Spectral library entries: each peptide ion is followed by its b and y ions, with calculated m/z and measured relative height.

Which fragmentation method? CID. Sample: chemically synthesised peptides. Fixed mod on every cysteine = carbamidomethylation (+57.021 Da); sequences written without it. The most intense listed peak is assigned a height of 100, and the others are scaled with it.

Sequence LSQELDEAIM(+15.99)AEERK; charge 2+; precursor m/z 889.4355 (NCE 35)
1092.535,100(y9+) 1207.562,80(y10+) 779.372,73(y6+) 963.493,57(y8+) 632.336,52(y5+) 1320.646,40(y11+) 686.336,36(b6+) 832.893,35(y14++)
458.225,30(b4+) 789.377,29(y13++) 432.257,29(y3+) 999.499,25(b9+) 725.348,24(y12++) 561.299,19(y4+) 303.214,17(y2+) 1146.535,16(b10+)
571.309,15(b5+) 815.378,13(b7+) 1346.614,11(b12+) 1217.572,10(b11+) 816.383,9(b14++) 1449.689,8(y12+) 1631.758,6(b14+) 546.771,6(y9++)
1475.657,6(b13+) 660.827,5(y11++) 329.182,3(b3+) 604.285,2(y10++) 892.456,2(y7+) 1577.748,2(y13+) 482.250,1(y8++)

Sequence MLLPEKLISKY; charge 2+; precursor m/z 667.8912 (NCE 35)
977.567,100(y8+) 545.829,52(y9++) 245.132,30(b2+) 489.287,30(y8++) 358.216,23(b3+) 938.574,17(b8+) 455.269,12(b4+) 1090.651,12(y9+)
577.354,8(b10++) 397.208,8(y3+) 1025.606,7(b9+) 751.471,6(y6+) 602.371,5(y10++) 310.176,5(y2+) 825.490,4(b7+) 623.376,4(y5+)
510.292,4(y4+) 880.514,4(y7+) 1153.701,2(b10+) 1203.735,1(y10+) 712.406,1(b6+) 584.311,1(b5+) 312.192,1(y5++) 440.761,1(y7++)
513.307,1(b9++) 376.239,1(y6++) 413.249,1(b7++)

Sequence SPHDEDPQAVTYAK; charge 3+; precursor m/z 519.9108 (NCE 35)
453.683,100(b8++) 489.202,88(b9++) 439.243,73(y8++) 652.366,68(y6+) 581.329,51(y5+) 681.247,50(b6+) 482.261,31(y4+) 538.736,21(b10++)
341.127,8(b6++) 381.213,8(y3+) 389.654,8(b7++) 589.260,7(b11++) 706.310,7(b13++) 326.687,4(y6++) 687.320,4(y12++) 906.359,4(b8+)
780.425,4(y7+) 977.396,4(b9+) 291.168,3(y5++) 566.221,2(b5+) 778.300,2(b7+) 390.716,2(y7++) 437.178,2(b4+) 877.478,2(y8+)
670.791,1(b12++) 185.092,1(b2+) 561.277,1(y10++) 618.791,1(y11++) 218.150,1(y2+) 322.151,1(b3+) 283.614,1(b5++) 147.113,1(y1+)
241.634,1(y4++) 219.093,1(b4++) 1177.512,1(b11+)

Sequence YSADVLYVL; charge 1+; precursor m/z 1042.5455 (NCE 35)
911.451,100(b8+) 812.383,47(b7+) 649.319,20(b6+) 536.235,6(b5+) 437.167,4(b4+) 507.318,2(y4+) 606.386,1(y5+) 792.450,1(y7+)
721.413,1(y6+) 394.234,1(y3+) 879.482,1(y8+) 322.140,1(b3+)

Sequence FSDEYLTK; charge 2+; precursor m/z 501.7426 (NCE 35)
768.377,100(y6+) 855.409,45(y7+) 235.108,28(b2+) 856.372,23(b7+) 653.350,14(y5+) 524.308,13(y4+) 248.160,9(y2+) 361.245,6(y3+)
479.177,6(b4+) 755.325,5(b6+) 350.135,4(b3+) 642.241,2(b5+) 428.208,1(y7++) 147.113,1(y1+) 384.692,1(y6++) 327.179,1(y5++)
262.658,1(y4++)

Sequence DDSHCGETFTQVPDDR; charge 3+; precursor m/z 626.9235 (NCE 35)
689.272,100(b12++) 502.226,94(y4+) 615.183,26(b5+) 601.294,25(y5+) 639.738,18(b11++) 575.709,16(b10++) 729.353,12(y6+) 830.400,9(y7+)
290.146,7(y2+) 525.185,7(b9++) 1049.363,7(b9+) 251.616,6(y4++) 415.704,4(y7++) 489.238,3(y8++) 539.762,3(y9++) 902.294,3(b8+)
801.247,3(b7+) 1150.411,3(b10+) 781.339,2(y13++) 301.151,2(y5++) 365.180,2(y6++) 451.651,2(b8++) 405.173,2(y3+) 977.469,2(y8+)
672.204,2(b6+) 1377.538,2(b12+) 1278.469,1(b11+) 401.127,1(b7++) 824.855,1(y14++) 455.152,1(b4+) 737.799,1(b13++) 1078.516,1(y9+)
712.809,1(y12++) 308.095,1(b5++) 795.312,1(b14++) 231.061,1(b2+) 228.080,1(b4++) 336.606,1(b6++) 175.119,1(y1+)

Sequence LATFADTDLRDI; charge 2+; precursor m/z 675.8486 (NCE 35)
610.301,100(b11++) 847.416,97(y7+) 918.453,93(y8+) 583.788,71(y10++) 516.314,39(y4+) 1065.521,36(y9+) 732.389,33(y6+) 1104.568,32(b10+)
403.230,31(y3+) 631.341,29(y5+) 1166.569,29(y10+) 552.788,26(b10++) 619.307,25(y11++) 619.309,25(b6+) 504.282,18(b5+) 835.383,16(b8+)
286.176,12(b3+) 948.467,11(b9+) 247.129,10(y2+) 433.245,8(b4+) 720.356,8(b7+) 1219.595,7(b11+) 533.264,5(y9++) 1237.606,3(y11+)
366.698,1(y6++) 424.211,1(y7++)